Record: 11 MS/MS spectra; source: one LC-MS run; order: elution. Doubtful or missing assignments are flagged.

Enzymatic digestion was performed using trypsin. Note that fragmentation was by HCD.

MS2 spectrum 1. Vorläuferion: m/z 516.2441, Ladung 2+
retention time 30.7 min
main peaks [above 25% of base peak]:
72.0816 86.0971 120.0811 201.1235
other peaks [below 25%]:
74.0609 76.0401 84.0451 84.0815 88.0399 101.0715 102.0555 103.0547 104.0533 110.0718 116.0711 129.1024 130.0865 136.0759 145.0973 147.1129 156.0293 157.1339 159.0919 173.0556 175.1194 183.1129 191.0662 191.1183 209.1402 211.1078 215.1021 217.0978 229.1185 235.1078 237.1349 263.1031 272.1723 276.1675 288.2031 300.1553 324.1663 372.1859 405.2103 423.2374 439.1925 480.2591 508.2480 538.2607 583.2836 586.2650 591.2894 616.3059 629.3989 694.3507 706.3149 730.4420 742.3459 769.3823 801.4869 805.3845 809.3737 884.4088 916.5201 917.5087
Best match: FDSVHVGVDG
Match confidence: probable
What each peak is: 72.08 imm V, 76.04 y1, 88.04 imm D, 110.07 imm H, 120.08 imm F, 173.06 y2-H2O, 191.07 y2, 235.11 a2, 263.10 b2, 324.17 int. SVH, 423.24 int. SVHV, 439.19 int. DSVH, 583.28 y6, 586.27 b5, 742.35 b7, 769.38 y8, 884.41 y9

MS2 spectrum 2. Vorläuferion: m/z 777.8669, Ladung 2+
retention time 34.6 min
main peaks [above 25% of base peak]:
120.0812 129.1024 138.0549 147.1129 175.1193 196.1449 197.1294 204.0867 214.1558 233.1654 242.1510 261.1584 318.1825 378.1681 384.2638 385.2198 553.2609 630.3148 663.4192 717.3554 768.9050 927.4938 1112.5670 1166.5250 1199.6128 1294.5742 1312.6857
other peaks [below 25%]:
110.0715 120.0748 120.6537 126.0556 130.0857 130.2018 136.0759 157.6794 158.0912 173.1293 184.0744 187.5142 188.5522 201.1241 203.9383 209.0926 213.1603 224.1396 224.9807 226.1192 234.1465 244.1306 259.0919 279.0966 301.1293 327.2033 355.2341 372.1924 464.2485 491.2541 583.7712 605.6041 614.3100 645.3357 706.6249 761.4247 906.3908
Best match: FLGAPTHYDYENK
Match confidence: secure
What each peak is: 110.07 imm H, 120.08 imm F, 129.10 y1-H2O, 130.09 y1-NH3, 136.08 imm Y, 147.11 y1, 226.12 int. GAP, 233.17 a2, 242.15 int. LGA, 244.13 y2-NH3, 261.16 b2, 318.18 b3, 372.19 y3-H2O, 553.26 y4, 1166.53 y9, 1294.57 b11

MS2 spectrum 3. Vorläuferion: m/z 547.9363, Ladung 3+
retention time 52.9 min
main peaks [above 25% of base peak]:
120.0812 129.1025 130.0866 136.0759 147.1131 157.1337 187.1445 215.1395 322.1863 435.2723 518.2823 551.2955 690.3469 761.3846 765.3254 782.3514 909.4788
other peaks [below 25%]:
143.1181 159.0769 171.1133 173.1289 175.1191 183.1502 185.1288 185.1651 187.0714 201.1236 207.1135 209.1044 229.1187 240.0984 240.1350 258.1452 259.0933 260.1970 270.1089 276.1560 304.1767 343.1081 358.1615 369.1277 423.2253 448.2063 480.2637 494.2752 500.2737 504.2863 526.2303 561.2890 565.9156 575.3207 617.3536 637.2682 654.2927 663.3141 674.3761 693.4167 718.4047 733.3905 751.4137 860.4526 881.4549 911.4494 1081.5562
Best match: KVEFADAVQQCFEK
Match confidence: secure
What each peak is: 120.08 imm F, 129.10 y1-H2O, 130.09 y1-NH3, 147.11 y1, 258.15 y2-H2O, 276.16 y2, 423.23 y3, 504.29 b4, 526.23 y4, 575.32 b5, 637.27 y5-NH3, 654.29 y5, 690.35 b6, 733.39 a7, 761.38 b7, 765.33 y6-NH3, 782.35 y6, 860.45 b8

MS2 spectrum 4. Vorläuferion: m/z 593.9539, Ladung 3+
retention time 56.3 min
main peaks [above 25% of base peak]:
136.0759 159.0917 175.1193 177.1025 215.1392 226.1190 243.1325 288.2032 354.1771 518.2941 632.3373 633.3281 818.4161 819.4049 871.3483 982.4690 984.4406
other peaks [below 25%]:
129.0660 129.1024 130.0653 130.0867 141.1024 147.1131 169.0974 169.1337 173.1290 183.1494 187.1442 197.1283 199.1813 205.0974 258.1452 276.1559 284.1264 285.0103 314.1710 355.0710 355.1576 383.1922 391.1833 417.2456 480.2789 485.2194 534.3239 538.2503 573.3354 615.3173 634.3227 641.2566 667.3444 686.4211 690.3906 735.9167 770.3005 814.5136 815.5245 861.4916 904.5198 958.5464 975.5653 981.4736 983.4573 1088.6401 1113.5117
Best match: LEAPQQMYWN(+0.98)TELR
Match confidence: probable
What each peak is: 136.08 imm Y, 141.10 int. AP-CO, 159.09 imm W, 169.10 int. AP, 175.12 y1, 215.14 a2, 226.12 int. PQ, 243.13 b2, 288.20 y2, 314.17 b3, 354.18 int. PQQ, 417.25 y3, 485.22 int. PQQM, 518.29 y4, 615.32 y5-H2O, 633.33 y5, 667.34 b6, 819.40 y6, 982.47 y7, 1113.51 y8

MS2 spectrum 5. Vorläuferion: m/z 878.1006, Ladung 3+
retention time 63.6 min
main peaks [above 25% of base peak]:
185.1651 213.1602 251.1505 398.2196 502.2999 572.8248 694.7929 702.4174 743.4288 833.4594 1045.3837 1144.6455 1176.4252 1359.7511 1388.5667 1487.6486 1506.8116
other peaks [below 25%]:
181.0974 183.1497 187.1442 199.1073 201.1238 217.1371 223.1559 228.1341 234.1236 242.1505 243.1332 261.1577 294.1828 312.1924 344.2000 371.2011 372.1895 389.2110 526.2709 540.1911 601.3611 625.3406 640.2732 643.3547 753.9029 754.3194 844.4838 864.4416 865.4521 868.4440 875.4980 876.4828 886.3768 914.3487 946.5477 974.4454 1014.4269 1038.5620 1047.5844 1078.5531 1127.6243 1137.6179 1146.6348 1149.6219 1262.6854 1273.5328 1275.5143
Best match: VLMMC(+57.02)NHQSTADVPTLMTVLQNK at M+1
Match confidence: secure
What each peak is: 181.10 int. PT-H2O, 185.17 a2, 199.11 int. PT, 201.12 int. TV, 213.16 b2, 242.15 int. LQ, 261.16 y2, 294.18 int. PTL-H2O, 312.19 int. PTL, 344.20 b3, 372.19 y3-NH3, 389.21 y3, 502.30 y4, 572.82 y10^2, 601.36 y5, 643.35 int. PTLMTV, 694.79 b12^2, 702.42 y6, 833.46 y7, 864.44 y16-H2O^2, 886.38 b7, 946.55 y8, 1014.43 b8, 1047.58 y9, 1127.62 y10-NH3, 1144.65 y10, 1273.53 b11, 1388.57 b12, 1487.65 b13

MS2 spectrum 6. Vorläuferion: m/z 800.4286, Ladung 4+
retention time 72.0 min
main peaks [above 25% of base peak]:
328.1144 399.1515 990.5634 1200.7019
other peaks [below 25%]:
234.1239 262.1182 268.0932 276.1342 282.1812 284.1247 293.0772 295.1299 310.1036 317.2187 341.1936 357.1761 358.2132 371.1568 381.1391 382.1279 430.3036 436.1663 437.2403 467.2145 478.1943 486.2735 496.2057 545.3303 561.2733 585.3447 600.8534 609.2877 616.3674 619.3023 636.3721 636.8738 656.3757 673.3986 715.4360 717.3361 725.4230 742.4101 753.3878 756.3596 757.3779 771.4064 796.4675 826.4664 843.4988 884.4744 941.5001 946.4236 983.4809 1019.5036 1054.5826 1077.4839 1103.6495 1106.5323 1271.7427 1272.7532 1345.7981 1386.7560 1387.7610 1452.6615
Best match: VTVTSC(+57.02)VPLC(+57.02)HESTPLAPPLELATALVHGK at M+1
Match confidence: uncertain
What each peak is: 282.18 b3-H2O, 341.19 y3, 616.37 y12-NH3^2, 673.40 y13^2, 725.42 y7, 796.47 y8, 1345.80 y13, 1452.66 b13-H2O

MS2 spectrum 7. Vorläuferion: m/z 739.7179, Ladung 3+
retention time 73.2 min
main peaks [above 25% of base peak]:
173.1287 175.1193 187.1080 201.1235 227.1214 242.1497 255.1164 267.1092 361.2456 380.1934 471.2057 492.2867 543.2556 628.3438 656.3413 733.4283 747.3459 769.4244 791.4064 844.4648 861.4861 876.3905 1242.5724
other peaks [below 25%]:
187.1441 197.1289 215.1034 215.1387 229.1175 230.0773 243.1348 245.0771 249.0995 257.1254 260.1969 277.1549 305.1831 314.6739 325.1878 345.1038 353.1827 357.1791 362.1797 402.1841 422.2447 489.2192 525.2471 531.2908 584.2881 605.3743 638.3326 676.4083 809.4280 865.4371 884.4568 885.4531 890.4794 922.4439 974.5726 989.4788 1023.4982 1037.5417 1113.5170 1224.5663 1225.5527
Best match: EHLYLIDNDELQGALMTLK at M+1
Match confidence: secure
What each peak is: 187.14 int. TL-CO, 197.13 int. TL-H2O, 201.12 int. ID-CO, 215.14 int. TL, 229.12 int. ID, 230.08 int. DN, 242.15 int. LQ, 243.13 int. EL, 245.08 int. DE, 249.10 b2-H2O, 257.13 int. QGA, 260.20 y2, 267.11 b2, 277.15 int. LY, 345.10 int. DND, 361.25 y3, 362.18 b3-H2O, 380.19 b3, 422.24 y8-H2O^2, 492.29 y4, 525.25 b4-H2O, 543.26 b4, 605.37 y5, 628.34 a5, 638.33 b5-H2O, 656.34 b5, 676.41 y6, 733.43 y7, 769.42 b6, 844.46 y8-NH3, 861.49 y8, 884.46 b7, 885.45 b7 iso1, 974.57 y9, 1113.52 b9, 1224.57 b10-H2O, 1242.57 b10

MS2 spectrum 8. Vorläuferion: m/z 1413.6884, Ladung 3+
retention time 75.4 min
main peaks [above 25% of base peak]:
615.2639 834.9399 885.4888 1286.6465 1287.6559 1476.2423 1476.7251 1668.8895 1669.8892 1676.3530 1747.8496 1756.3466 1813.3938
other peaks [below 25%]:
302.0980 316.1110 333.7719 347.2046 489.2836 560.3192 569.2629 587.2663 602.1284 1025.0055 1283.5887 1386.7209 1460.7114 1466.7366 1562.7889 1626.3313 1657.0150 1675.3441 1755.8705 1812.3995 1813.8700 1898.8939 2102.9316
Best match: AEDEGILC(+57.02)VEGIAGGPVHIDYNC(+57.02)VPSVVYTHPEVAWVGK at M+2
Match confidence: outside chance
Other possibilities: AEDEGILC(+57.02)VEGIAGGPVHIDYN(+0.98)C(+57.02)VPSVVYTHPEVAWVGK at M+1 (outside chance)
What each peak is, taking the likeliest candidate: 302.10 int. DEG, 316.11 b3, 489.28 y4, 560.32 y5, 587.27 a6, 615.26 b6, 834.94 y15^2, 885.49 y8, 1286.65 y11, 1287.66 y11 iso1, 1476.24 y27^2, 1668.89 y15, 1669.89 y15 iso1, 1675.34 y31^2

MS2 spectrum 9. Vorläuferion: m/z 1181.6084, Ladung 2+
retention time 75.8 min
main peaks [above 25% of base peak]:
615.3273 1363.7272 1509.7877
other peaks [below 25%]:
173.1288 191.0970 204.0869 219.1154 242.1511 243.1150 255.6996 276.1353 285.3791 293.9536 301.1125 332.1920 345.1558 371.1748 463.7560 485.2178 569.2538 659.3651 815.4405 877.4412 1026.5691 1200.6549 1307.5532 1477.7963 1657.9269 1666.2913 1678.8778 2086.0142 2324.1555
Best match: FQSISAFAPIC(+57.02)NPITVPWGQK at M+1
Match confidence: probable
What each peak is: 276.14 b2, 332.19 y3, 345.16 b3-H2O, 371.17 int. PIC(+57.02), 485.22 int. PIC(+57.02)N, 615.33 y5, 815.44 y7, 1509.79 y13

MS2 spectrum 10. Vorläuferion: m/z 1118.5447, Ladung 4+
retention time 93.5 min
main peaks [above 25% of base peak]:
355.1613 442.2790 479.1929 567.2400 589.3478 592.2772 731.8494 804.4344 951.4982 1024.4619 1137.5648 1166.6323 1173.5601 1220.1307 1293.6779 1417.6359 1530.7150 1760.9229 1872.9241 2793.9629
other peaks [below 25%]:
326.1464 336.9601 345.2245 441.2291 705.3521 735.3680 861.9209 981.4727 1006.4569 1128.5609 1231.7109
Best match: EPQETDGPGLPNNILFC(+57.02)SNIPEGTEPEQIQTIFSQFPGLR at M+1
Match confidence: uncertain
Other possibilities: EPQETDGPGLPNNILFC(+57.02)SN(+0.98)IPEGTEPEQIQTIFSQFPGLR (uncertain)
What each peak is, taking the likeliest candidate: 326.15 int. PNN, 345.22 y3, 355.16 b3, 442.28 y4, 567.24 b5-H2O, 589.35 y5, 804.43 y7, 951.50 y8, 1006.46 b10-H2O, 1024.46 b10, 1128.56 y20-H2O^2, 1137.56 y20^2, 1293.68 y11, 1760.92 y15, 1872.92 y16-NH3

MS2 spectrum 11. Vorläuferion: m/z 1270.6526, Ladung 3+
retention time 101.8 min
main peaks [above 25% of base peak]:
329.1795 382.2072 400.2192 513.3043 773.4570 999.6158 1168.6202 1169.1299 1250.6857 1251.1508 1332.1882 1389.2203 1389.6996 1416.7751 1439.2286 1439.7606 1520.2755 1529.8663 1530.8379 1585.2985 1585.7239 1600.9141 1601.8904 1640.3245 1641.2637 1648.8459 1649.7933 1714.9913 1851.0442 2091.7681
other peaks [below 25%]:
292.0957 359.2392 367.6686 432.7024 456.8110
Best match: AISQIQEYVDYYGGSGVQ(+0.98)HIALNTSDIITAIEALR
Match confidence: uncertain
Other possibilities: AISQIQEYVDYYGGSGVQHIALNTSDIITAIEALR at M+1 (outside chance); AISQIQEYVDYYGGSGVQHIALN(+0.98)TSDIITAIEALR (outside chance)
What each peak is, taking the likeliest candidate: 359.24 y3, 382.21 b4-H2O, 400.22 b4, 513.30 b5, 773.46 y7, 999.62 y9, 1169.13 y23^2, 1332.19 y25^2, 1389.70 y26^2, 1416.78 y13, 1439.23 y27^2, 1529.87 y14, 1585.30 y29^2, 1600.91 y15, 1640.32 y30-H2O^2, 1851.04 y17